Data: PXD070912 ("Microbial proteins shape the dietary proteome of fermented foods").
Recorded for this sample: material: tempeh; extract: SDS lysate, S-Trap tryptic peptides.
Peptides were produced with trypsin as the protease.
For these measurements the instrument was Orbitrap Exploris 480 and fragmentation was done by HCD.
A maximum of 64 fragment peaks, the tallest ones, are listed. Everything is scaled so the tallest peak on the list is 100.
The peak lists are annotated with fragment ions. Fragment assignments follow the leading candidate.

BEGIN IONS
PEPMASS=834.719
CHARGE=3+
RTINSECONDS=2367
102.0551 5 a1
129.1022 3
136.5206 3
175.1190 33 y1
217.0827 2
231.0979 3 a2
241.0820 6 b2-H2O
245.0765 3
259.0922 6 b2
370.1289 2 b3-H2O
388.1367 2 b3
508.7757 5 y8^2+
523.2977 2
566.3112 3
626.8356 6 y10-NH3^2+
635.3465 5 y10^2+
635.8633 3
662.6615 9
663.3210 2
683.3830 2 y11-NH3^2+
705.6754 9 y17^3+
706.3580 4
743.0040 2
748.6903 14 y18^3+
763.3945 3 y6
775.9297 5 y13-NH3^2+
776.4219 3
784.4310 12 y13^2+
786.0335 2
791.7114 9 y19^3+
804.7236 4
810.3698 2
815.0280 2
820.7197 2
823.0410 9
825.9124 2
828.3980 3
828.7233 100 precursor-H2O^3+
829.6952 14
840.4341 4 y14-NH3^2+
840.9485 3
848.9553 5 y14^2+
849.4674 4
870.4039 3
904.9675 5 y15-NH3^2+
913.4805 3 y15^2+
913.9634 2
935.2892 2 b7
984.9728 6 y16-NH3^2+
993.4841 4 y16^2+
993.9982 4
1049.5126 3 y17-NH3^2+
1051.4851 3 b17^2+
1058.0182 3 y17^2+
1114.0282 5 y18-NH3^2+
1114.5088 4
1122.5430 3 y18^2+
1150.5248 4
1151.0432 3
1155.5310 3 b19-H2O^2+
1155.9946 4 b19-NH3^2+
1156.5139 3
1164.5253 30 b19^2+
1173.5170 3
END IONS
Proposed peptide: EEEEC[+57.0215]EEGQIPRPRPQHPER
Match confidence: confident
Other contenders: none found
Elemental formula: C102H160N34O38S
Monoisotopic mass: 2501.1353 Da
Share of listed intensity explained: 73%
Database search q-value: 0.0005
Order not fixed by the main ion series: G8-I10, P11-R12, P13-R14, P15-H17, P18-E19